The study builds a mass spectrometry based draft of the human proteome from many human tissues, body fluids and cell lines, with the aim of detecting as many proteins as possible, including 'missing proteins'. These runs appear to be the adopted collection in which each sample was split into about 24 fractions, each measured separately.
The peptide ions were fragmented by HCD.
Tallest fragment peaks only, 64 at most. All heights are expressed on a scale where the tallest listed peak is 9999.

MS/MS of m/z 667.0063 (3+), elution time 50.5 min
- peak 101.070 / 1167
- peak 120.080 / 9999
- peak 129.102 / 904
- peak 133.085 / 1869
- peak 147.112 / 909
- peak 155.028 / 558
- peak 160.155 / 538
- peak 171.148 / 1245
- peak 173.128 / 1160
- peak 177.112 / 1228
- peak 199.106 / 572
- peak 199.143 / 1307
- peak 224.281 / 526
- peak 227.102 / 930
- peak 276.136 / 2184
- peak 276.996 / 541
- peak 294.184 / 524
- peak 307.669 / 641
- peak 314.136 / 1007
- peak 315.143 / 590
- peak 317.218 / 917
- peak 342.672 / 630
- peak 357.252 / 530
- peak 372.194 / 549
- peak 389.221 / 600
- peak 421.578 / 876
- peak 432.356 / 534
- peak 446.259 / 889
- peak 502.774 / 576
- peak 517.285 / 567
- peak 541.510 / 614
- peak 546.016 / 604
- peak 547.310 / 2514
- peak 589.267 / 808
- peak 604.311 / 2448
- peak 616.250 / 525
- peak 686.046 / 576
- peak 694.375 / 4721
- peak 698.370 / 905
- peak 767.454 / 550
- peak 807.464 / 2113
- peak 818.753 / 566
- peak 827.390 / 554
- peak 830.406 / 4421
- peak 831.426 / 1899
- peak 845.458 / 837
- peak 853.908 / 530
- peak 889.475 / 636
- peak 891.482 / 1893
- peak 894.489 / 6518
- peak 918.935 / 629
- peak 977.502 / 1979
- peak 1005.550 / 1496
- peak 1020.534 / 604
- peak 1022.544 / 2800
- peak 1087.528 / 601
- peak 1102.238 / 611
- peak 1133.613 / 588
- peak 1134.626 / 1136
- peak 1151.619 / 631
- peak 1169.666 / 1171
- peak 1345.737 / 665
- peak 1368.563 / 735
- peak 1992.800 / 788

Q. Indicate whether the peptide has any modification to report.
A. Yes. What should be reported: oxidation on M1.

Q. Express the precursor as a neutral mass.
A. The expression (m/z − 1.00728) × 3 evaluates to 1997.997 Da.

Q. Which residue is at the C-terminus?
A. Lysine, symbol K.

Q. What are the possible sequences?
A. M(+15.99)KLQSPEFQSLFTEGLK (very high)

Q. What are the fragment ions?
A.
  147.112 y1
  317.218 y3
  446.259 y4
  547.310 y5
  694.375 y6
  807.464 y7
  894.489 y8
  1022.544 y9
  698.370 y12(2+)
  276.136 b2
  389.221 b3
  517.285 b4
  604.311 b5
  830.406 b7
  129.102 y1-18
  502.774 y9-18(2+)
  1151.619 y10-18
  372.194 b3-17
  342.672 b6-17(2+)
  1087.528 b9-18
  199.106 internal PE-28
  227.102 internal PE
  314.136 internal SPE
  101.070 imm(Q)
  120.080 imm(F)

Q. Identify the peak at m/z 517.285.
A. Ion b4 is the peak at m/z 517.285: the first 4 residues (MKLQ), charge 1+.

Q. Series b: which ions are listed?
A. b2, b3, b4, b5 and b7.

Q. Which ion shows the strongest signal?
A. The ion observed at m/z 120.080 is imm(F). It represents the immonium ion of phenylalanine.